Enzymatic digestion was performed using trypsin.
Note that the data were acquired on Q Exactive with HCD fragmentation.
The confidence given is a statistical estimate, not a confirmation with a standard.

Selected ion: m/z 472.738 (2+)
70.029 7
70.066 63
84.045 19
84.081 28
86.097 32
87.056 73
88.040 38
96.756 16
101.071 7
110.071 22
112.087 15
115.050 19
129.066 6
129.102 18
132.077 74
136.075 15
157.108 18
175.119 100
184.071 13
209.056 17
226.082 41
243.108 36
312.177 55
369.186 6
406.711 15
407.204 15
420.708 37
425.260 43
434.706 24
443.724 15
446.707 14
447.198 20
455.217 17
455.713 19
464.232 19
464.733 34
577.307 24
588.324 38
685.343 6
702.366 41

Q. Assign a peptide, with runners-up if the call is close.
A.
#1 NQNYLHR - confident, 99%

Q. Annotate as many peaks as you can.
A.
y1: 175.119
a1: 87.056
y2: 312.177
y3: 425.260
y5: 702.366
b2-17: 226.082
y4: 588.324
b2: 243.108
imm L/I: 86.097
imm H: 110.071
imm Q-17: 84.045
y1-18: 157.108
y6-17^2+: 407.204
imm Y: 136.075
imm R-17: 112.087
imm Q: 101.071
y5-17: 685.343

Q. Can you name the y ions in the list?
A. y1, y2, y3, y4 and y5.

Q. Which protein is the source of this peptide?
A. Phosphatase PP2A regulatory subunit A/Splicing factor 3B subunit 1-like HEAT repeat domain-containing protein (TRIADDRAFT_35913, B3RW79, Trichoplax adhaerens), residues 492 to 498.

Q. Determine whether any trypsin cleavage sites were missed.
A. None were missed.